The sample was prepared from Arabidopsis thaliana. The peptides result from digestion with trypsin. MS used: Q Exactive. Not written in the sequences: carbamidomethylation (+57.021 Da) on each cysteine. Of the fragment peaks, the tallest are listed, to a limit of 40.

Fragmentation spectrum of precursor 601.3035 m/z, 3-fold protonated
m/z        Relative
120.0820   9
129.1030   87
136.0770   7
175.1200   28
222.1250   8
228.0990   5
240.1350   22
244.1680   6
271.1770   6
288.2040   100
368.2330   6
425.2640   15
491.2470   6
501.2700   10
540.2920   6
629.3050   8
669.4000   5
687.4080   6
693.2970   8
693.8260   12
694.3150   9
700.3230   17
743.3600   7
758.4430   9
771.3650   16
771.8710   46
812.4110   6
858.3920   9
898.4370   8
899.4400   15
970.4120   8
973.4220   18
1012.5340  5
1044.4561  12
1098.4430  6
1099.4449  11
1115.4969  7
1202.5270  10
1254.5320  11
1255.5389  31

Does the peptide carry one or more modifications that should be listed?
Yes. The peptide carries the following: formylation on S10.

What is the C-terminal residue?
R (arginine).

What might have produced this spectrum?
KLSSALSAAS[+27.9949]SACDHIR [85%]; none of these [15%]

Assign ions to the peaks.
288.2040	y2
175.1200	y1
973.4220	y8
700.3230	y5
771.3650	y6
425.2640	y3
693.8260	y13^2
1044.4561	y9
1202.5270	y11
758.4430	b8
858.3920	y7
1115.4969	y10
540.2920	y4
271.1770	y2-NH3
687.4080	b7
669.4000	b7-H2O

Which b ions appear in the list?
b7 and b8.

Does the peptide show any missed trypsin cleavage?
Yes; the enzyme missed 1, after K1.